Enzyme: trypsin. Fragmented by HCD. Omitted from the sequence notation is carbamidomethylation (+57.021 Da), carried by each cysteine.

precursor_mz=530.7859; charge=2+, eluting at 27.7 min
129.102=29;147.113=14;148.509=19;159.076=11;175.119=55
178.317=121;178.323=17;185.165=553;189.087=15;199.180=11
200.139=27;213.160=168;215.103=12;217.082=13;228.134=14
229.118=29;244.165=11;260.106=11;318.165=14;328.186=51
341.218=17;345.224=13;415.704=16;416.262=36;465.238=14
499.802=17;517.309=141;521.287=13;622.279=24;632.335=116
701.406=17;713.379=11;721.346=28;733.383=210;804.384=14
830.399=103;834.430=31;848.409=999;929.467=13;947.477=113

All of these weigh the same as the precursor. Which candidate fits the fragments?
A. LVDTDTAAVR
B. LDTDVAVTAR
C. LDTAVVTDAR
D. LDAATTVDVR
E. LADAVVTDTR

Option A, LVDTDTAAVR. The number of matched b and y ions is 10 for A, 4 for B, 3 for C, 3 for D and 2 for E.

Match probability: 99%
Marked peaks:
- 175.119: y1
- 185.165: a2
- 189.087: int DT-CO
- 213.160: b2
- 215.103: int VD
- 217.082: int DT
- 328.186: b3
- 345.224: y3
- 415.704: y8-H2O 2+
- 416.262: y4
- 465.238: y9-H2O 2+
- 517.309: y5
- 632.335: y6
- 733.383: y7
- 830.399: y8-H2O
- 848.409: y8
- 929.467: y9-H2O
- 947.477: y9